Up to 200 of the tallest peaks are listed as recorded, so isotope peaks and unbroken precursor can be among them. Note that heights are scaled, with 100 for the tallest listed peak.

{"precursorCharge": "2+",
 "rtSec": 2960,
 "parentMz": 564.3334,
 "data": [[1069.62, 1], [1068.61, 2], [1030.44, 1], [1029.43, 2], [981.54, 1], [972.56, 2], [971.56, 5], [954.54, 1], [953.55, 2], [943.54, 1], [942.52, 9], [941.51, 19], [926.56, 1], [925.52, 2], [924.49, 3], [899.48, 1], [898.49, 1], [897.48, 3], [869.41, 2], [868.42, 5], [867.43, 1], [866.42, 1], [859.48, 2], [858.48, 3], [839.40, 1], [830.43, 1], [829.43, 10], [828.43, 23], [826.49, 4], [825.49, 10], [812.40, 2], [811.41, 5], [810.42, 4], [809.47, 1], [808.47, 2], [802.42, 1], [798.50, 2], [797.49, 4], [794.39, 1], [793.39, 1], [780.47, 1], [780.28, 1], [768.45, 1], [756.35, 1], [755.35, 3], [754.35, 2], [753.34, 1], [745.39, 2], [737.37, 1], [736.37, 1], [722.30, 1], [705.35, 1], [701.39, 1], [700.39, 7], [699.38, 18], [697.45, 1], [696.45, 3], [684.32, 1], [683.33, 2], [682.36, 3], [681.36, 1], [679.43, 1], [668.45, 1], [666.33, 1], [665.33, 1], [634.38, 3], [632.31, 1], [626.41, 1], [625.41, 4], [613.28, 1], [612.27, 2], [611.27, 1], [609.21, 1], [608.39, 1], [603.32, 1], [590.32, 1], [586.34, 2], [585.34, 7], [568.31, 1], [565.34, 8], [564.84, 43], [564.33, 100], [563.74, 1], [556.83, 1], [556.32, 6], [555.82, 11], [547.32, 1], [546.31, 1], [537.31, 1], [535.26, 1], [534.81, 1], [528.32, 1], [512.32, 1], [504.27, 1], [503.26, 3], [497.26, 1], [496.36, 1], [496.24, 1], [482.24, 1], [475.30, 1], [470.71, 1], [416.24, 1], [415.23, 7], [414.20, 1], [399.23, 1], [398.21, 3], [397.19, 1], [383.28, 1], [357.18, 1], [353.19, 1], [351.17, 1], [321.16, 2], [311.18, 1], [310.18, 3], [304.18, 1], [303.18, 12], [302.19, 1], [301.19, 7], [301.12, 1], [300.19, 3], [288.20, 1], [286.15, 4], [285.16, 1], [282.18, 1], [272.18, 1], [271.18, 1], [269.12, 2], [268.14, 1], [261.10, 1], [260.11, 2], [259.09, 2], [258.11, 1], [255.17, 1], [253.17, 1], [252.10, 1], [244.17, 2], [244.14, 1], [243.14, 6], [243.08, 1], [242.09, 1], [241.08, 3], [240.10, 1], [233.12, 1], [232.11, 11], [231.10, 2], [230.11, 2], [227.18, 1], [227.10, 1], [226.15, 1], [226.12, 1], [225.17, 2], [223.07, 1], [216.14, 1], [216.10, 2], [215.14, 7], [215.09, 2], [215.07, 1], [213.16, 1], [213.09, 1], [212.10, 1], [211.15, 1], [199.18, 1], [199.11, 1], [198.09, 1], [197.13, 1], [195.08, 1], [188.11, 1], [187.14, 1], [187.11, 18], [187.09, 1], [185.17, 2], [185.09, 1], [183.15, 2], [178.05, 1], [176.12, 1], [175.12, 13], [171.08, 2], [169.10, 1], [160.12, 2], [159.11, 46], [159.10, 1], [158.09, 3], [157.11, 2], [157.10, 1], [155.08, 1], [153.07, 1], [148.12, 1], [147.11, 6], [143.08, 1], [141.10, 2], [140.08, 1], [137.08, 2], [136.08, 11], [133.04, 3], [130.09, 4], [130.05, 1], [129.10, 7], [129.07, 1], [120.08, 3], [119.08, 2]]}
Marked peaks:
* 175.12 = y1
* 303.18 = y2
* 503.26 = y4
* 632.31 = y5
* 745.39 = y6
* 858.48 = y7
* 971.56 = y8
* 383.28 = b3
* 496.36 = b4
* 625.41 = b5
* 696.45 = b6
* 825.49 = b7
* 953.55 = b8
* 157.11 = y1-H2O
* 158.09 = y1-NH3
* 286.15 = y2-NH3
* 253.17 = b2-NH3
* 608.39 = b5-NH3
* 679.43 = b6-NH3
* 808.47 = b7-NH3
* 668.45 = a6
* 797.49 = a7
* 555.82 = precursor-NH3^2
* 564.33 = precursor^2
* 176.12 = y1 iso1
* 304.18 = y2 iso1
* 504.27 = y4 iso1
* 556.32 = precursor-NH3^2 iso1
* 556.83 = precursor-NH3^2 iso2
* 564.84 = precursor^2 iso1
* 565.34 = precursor^2 iso2
* 626.41 = b5 iso1
* 697.45 = b6 iso1
* 798.50 = a7 iso1
* 809.47 = b7-NH3 iso1
* 826.49 = b7 iso1
* 859.48 = y7 iso1
* 972.56 = y8 iso1
Proposed sequence: RLLIEAEQR, probability 0.99
Modified residues: none
Explained intensity: 39%
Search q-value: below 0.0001
Protein match: Stathmin (692907, A0A8R2C7C4)
Observed mass: 1126.652 Da
Residues whose order the peaks leave open: none
Probable second peptide in the scan: SVIENGINGPK, charge 2, m/z 564.31; its peaks: y1 147.11, b2 187.11, y2 244.17, b3 300.19, y3 301.19, y4 415.23, y5 528.32, y6 585.34, y7 699.38, y8 828.43, y9 941.51

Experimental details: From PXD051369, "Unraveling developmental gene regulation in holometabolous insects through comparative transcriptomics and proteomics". Organism of origin: Bombyx mori. Cryo-milled whole animals lysed in LDS/DTT, short NuPAGE gel run, in-gel trypsin digestion, C18 StageTips; 50 cm C18 nanoLC, Orbitrap Exploris 480, positive mode, top-20 DDA; MaxQuant LFQ. Conditions of this sample: material: whole animal; time: egg, freshly laid (white); stage: egg. The digesting enzyme was trypsin. Instrument: Orbitrap Exploris 480 (fragmentation by HCD).